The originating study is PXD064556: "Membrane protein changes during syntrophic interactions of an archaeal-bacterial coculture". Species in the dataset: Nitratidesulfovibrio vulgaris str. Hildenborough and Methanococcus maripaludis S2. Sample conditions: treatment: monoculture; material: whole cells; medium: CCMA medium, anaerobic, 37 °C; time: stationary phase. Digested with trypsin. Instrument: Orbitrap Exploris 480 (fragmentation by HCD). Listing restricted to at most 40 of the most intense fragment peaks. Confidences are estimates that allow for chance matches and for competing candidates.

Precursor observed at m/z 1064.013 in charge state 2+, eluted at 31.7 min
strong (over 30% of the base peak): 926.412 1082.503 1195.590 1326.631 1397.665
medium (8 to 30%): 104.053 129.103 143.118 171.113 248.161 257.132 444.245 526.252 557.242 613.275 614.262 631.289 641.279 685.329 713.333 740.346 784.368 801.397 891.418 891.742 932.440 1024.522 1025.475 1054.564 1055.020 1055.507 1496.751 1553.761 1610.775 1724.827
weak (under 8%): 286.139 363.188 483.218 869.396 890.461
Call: AVMTNGGVAMIGVGEVDYDTK (confidence 99%)
Molecular formula: C90H147N23O32S2
Calculated mass: 2126.0024 Da
Bonds covered: 17 of 20
Protein match: Cell division protein FtsZ (ftsz2, Q6LX52)
Location: 230-250
Protein's organism: Methanococcus maripaludis
Observed mass: 2126.011 Da
Residues the ladder does not order: A1-V2, M3-T4, T20-K21
Annotation: 104.053 is imm. M, 129.103 is y1-H2O, 143.118 is a2, 171.113 is b2, 248.161 is y2, 286.139 is internal VGE, 363.188 is y3, 526.252 is y4, 557.242 is b6-NH3, 613.275 is b7-H2O, 614.262 is b7-NH3, 631.289 is b7, 641.279 is y5, 713.333 is b8-NH3, 740.346 is y6, 784.368 is b9-NH3, 801.397 is b9, 869.396 is y7, 926.412 is y8, 932.440 is b10, 1025.475 is y9, 1055.020 is precursor-H2O^2, 1055.507 is precursor-NH3^2, 1082.503 is y10, 1195.590 is y11, 1326.631 is y12, 1397.665 is y13, 1496.751 is y14, 1553.761 is y15, 1610.775 is y16, 1724.827 is y17